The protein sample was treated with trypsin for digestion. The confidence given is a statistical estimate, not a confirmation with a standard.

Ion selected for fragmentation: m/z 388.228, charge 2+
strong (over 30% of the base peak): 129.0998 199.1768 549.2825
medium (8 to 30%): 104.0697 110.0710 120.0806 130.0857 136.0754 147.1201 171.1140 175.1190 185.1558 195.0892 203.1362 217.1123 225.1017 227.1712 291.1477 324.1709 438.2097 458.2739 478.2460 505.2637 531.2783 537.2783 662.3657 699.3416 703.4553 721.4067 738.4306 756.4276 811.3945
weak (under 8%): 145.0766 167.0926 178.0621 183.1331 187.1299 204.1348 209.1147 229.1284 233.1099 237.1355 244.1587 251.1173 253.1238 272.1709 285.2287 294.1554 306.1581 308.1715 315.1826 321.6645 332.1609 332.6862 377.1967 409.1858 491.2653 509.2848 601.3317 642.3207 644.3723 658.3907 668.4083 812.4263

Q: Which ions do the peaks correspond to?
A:
  175.1190 y1
  229.1284 y2-NH3
  377.1967 y3
  478.2460 y4
  549.2825 y5
  601.3317 b6
  662.3657 y6

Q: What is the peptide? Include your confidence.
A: LLATMAR, 0.98

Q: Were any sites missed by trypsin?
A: Zero missed sites.

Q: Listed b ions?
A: b6.

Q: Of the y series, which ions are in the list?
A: y1, y3, y4, y5 and y6.

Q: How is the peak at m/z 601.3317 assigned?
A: The ion b6 gives the peak at m/z 601.3317; it corresponds to the first 6 residues (LLATMA), charge 1+.